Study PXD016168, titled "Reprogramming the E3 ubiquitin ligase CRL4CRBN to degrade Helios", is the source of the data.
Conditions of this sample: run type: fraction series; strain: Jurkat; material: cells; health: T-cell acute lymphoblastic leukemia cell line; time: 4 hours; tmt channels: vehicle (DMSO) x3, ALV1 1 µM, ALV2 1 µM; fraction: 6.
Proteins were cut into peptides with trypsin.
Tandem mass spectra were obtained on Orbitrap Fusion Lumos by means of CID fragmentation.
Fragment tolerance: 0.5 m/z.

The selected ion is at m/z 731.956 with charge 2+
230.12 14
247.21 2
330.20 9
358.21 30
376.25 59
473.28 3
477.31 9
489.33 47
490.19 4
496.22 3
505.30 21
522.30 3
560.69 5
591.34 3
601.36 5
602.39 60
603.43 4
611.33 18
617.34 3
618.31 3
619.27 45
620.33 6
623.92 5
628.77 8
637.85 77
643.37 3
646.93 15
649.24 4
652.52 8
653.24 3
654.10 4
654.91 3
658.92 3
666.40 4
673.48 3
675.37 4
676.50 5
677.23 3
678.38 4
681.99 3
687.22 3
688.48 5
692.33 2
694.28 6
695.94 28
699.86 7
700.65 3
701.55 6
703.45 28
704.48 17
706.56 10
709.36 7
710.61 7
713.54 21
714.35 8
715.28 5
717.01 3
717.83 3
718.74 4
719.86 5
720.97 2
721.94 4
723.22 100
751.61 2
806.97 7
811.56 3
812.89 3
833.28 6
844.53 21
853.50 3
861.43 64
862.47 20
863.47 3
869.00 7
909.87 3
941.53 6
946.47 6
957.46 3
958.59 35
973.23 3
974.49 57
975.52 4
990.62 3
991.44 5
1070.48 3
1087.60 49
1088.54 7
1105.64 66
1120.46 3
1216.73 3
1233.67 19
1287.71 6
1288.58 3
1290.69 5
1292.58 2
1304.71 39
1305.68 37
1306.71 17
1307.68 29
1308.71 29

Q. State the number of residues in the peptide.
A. Residues: 8.

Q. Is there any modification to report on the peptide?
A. Yes. To be listed: a TMT 6/10/11-plex tag on the N-terminus and a TMT 6/10/11-plex tag on K8.

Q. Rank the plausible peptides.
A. (+229.16)-QFNLEIIK(+229.16)
Posterior probability: 0.99

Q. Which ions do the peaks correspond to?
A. 330.20 = a1 | 358.21 = b1 | 376.25 = y1 | 477.31 = a2 | 489.33 = y2 | 490.19 = y2 iso1 | 505.30 = b2 | 591.34 = a3 | 601.36 = b3-H2O | 602.39 = y3 | 603.43 = y3 iso1 | 619.27 = b3 | 620.33 = b3 iso1 | 713.54 = y4-H2O | 723.22 = p-H2O++ | 844.53 = y5 | 861.43 = b5 | 862.47 = b5 iso1 | 941.53 = y6-NH3 | 957.46 = b6-NH3 | 958.59 = y6 | 974.49 = b6 | 975.52 = b6 iso1 | 1070.48 = b7-NH3 | 1087.60 = b7 | 1105.64 = y7

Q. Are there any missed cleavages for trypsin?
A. None.